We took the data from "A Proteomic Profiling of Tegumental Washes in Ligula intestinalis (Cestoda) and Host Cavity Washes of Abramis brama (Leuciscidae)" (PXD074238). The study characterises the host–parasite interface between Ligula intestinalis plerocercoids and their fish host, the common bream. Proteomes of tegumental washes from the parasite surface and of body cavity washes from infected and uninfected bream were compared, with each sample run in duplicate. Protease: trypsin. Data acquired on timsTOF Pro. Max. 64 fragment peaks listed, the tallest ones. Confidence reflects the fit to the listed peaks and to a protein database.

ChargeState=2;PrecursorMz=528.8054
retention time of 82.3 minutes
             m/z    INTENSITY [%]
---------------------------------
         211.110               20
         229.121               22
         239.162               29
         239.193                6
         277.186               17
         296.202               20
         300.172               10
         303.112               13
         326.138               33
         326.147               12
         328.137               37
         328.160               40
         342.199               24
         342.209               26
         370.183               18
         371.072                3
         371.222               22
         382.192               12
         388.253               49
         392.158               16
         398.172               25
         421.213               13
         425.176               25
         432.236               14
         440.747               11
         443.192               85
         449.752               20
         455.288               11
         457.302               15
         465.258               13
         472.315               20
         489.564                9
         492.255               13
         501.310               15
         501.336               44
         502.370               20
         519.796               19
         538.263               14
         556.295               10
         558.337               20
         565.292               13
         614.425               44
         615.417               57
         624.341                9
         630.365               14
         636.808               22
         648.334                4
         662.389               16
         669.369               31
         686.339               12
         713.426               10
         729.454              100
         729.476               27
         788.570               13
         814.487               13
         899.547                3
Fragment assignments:
m/z 729.45: y6
m/z 443.19: b3
m/z 388.25: y3
m/z 501.34: y4
m/z 614.43: y5
m/z 328.16: b2
m/z 669.37: b5
m/z 425.18: b3-H2O
m/z 342.20: int DLL
m/z 371.22: y3-NH3
m/z 449.75: y7-NH3++
m/z 519.80: parent-H2O++
m/z 538.26: b4-H2O
m/z 455.29: int DLLL
m/z 300.17: a2
Top candidate: [Formyl]-LWDLLLQK
How sure: moderate
Precursor neutral mass: 1055.596 Da